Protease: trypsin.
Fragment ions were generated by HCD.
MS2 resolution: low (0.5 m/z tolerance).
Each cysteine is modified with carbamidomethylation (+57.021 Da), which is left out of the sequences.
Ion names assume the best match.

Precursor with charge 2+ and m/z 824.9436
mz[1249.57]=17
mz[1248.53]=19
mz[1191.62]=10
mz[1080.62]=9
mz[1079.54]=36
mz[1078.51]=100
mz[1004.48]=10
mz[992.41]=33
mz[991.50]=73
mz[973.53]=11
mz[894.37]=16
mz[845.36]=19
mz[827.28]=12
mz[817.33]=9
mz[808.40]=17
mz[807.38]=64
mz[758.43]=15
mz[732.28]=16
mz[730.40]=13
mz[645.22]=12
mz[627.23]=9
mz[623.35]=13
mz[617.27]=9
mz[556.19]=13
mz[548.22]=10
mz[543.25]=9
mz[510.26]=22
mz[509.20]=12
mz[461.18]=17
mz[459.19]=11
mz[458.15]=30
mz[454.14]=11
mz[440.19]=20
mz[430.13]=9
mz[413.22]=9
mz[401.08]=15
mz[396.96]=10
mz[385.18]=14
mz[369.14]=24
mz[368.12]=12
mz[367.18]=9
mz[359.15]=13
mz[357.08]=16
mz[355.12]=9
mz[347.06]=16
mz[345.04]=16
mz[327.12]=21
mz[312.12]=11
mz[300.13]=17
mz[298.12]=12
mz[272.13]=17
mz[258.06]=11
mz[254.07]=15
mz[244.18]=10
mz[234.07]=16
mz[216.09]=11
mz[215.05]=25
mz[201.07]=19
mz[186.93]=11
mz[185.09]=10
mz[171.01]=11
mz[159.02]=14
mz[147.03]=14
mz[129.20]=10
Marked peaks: y_1 +K (147.03), y_2 +S (234.07), y_3 +L (347.06), y_4 +Y (510.26), y_5 +L (623.35), y_7 +PS (807.38), y_8 +S (894.37), y_9 +P (991.50), y_10 +S (1078.51), y_11 +I (1191.62), y_12 +G (1248.53), b_2 +AD (186.93), b_3 +L (300.13), b_4 +T (401.08), b_5 +G (458.15), b_5-H2O (440.19), a_2 (159.02), a_3 (272.13), a_5 (430.13), a_6 (543.25), b_5 M+1 (459.19), y_7 M+1 (808.40), y_9 M+1 (992.41), y_10 M+1 (1079.54), y_12 M+1 (1249.57)
Best hit: ADLTGISPSPSLYLSK (prob. 99%)
Modified residues: none; Chemical formula: C74H121N17O25; Theoretical neutral mass: 1647.8720 Da; Precursor error: +0.4 ppm; Explained intensity: 55%; Cleavages seen: 13 of 15; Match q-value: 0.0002; Observed mass: 1647.873 Da